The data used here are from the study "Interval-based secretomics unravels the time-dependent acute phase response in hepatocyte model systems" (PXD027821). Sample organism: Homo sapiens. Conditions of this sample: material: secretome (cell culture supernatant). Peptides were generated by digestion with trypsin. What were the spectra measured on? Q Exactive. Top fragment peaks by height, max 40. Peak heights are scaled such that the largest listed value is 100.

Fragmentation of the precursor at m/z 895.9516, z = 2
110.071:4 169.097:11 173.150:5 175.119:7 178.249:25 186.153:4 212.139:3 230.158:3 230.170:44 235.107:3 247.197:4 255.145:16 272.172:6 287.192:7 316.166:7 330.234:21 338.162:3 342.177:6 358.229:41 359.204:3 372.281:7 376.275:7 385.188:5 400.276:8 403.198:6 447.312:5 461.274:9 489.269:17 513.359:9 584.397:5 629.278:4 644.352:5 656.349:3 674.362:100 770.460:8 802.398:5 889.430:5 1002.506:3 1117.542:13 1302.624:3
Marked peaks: 175.12 y1, 272.17 y2, 359.20 y3, 674.36 y6, 1302.62 y12, 358.23 b1, 489.27 b2, 802.40 b5, 889.43 b6, 1002.51 b7, 1117.54 b8, 255.15 y2-17, 342.18 y3-17, 656.35 y6-18, 330.23 a1, 461.27 a2, 169.10 internal-PA, 235.11 internal-FS, 316.17 internal-PAF, 403.20 internal-PAFS, 629.28 internal-PSESLD, 230.17 whole tag
Top hit: (tmt)-QMPSESLDPAFSPR - 99%
Mods: a TMT 6/10/11-plex tag on the N-terminus; Formula: C75[13C]4H124N19[15N]O25S; Theoretical neutral mass: 1789.8872 Da; Precursor error: +0.8 ppm; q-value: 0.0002; Source protein: BRISC complex subunit Abraxas 2 (ABRAXAS2, Q15018); Residues: 269-282; Protein's organism: Homo sapiens; Observed mass: 1789.889 Da; Residues whose order the peaks leave open: P3-E5, P9-F11